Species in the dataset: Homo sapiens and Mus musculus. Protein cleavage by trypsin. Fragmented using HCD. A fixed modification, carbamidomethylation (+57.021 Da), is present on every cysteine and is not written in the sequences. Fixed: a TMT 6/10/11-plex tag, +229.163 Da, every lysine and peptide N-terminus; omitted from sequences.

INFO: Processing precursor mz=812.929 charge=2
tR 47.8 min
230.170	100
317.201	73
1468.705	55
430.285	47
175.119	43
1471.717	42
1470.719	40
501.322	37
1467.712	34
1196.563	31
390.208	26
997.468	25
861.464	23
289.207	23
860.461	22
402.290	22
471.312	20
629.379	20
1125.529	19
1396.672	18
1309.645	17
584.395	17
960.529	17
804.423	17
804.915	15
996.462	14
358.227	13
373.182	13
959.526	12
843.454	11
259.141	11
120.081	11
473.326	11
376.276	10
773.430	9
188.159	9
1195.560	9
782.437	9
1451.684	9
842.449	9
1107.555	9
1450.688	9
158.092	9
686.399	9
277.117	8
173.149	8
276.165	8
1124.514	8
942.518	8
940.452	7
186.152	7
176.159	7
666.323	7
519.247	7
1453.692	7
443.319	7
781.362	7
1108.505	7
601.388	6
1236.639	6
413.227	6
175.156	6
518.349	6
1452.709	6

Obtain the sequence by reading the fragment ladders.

The precursor ion (m/z 812.929, charge 2+) has a neutral mass of 1623.843 Da.

y series | from C-terminus | start H2O + H+ (19.018):
y1 175.119: +156.101 = R
y2 276.165: +101.046 = T
y3 390.208: +114.043 = N
y4 519.247: +129.039 = E
y5 666.323: +147.076 = F
y? 996.462: +330.139 = an unresolved gap
y? 1124.514: +128.052 = Q
y? 1195.560: +71.046 = A
Going from the last y ion to the whole peptide (MH+): 429.29 = a gap (could be L/I + S, or T + V, after taking off the terminal +229.16, in either order)

b ions in order from the N-terminus, measured from a proton (1.007):
b1 317.201: +316.194 = S with the terminal +229.16
b2 430.285: +113.084 = L/I
b3 501.322: +71.037 = A
b4 629.379: +128.057 = Q
b5 686.399: +57.020 = G
b6 773.430: +87.031 = S
b7 860.461: +87.031 = S
b8 959.526: +99.065 = V

Match: SLAQGSSVFENTR, calculated mass 1623.842 Da. Caveat: nothing in these steps tells L from I.

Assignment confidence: very high
Peak annotations:
imm(F): 120.08
y1-NH3: 158.09
y1: 175.12
whole tag: 230.17
y2-NH3: 259.14
y2: 276.17
internal-FE: 277.12
a1: 289.21
b1: 317.20
y3-NH3: 373.18
y3: 390.21
a2: 402.29
b2: 430.29
a3: 473.33
b3: 501.32
y4: 519.25
b4: 629.38
y5: 666.32
b5: 686.40
b6: 773.43
parent-NH3++: 804.42
b7-H2O: 842.45
b7: 860.46
b7 iso1: 861.46
b8-NH3: 942.52
b8: 959.53
y9: 996.46
y10: 1124.51
y11: 1195.56